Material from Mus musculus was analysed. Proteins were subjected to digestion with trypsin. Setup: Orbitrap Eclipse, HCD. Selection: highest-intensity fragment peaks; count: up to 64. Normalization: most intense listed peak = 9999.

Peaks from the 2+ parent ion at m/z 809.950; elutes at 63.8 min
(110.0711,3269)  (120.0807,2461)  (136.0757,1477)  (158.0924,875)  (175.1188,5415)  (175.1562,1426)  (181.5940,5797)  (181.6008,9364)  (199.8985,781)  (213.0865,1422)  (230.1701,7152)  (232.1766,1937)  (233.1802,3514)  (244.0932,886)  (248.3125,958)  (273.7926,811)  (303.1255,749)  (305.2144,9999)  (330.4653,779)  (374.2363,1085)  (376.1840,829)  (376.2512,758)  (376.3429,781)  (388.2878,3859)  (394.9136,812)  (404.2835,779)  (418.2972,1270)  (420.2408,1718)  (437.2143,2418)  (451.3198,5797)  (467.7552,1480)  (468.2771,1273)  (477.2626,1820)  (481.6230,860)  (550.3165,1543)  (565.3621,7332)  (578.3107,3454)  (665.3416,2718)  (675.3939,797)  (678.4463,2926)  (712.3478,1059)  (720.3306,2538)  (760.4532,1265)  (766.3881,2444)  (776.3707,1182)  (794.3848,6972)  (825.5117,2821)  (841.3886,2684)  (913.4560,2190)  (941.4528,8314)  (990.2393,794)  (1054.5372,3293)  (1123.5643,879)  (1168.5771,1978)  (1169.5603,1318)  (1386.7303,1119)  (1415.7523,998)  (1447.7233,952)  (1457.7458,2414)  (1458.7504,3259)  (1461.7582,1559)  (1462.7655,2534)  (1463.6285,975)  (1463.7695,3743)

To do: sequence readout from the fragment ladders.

The precursor's neutral mass is 1617.885 Da, given m/z 809.950 and charge 2+.

y series, reading in from the C-terminus, initial value water plus a proton (19.018):
y1 451.3198: +432.3020 = K(+304.21)
y2 565.3621: +114.0423 = N
y3 678.4463: +113.0842 = L/I
y4 825.5117: +147.0654 = F
Beyond the last y ion, up to the whole peptide (MH+): 793.38 = a gap, not read here

b ions, from the N-terminus, starting at a proton (1.007):
b1 420.2408: +419.2335 = perhaps D, after taking off the terminal +304.21
b2 477.2626: +57.0218 = G
b3 578.3107: +101.0481 = T
b4 665.3416: +87.0309 = S
b5 794.3848: +129.0432 = E
b6 941.4528: +147.0680 = F
b7 1054.5372: +113.0844 = L/I
b8 1168.5771: +114.0399 = N
What remains between the final b ion and the whole peptide (MH+, less water)? 432.31 = K(+304.21)

These singly charged ions give only part of the sequence: <gap 419.2335>GTSEFLNK[+304.2071]. Mass does not tell L from I, so L stands for either.

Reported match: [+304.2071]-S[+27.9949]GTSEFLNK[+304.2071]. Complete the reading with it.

- [+304.2071]-S[+27.9949]: calculated 419.234, observed 419.2335
Total: 1617.886 Da calculated, 1617.885 Da from the precursor.

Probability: 90%
Annotation:
120.0807	immonium F
305.2144	tag ion
420.2408	b1
451.3198	y1
477.2626	b2
550.3165	a3
565.3621	y2
578.3107	b3
665.3416	b4
678.4463	y3
766.3881	a5
776.3707	b5-H2O
794.3848	b5
825.5117	y4
913.4560	a6
941.4528	b6
1054.5372	b7
1168.5771	b8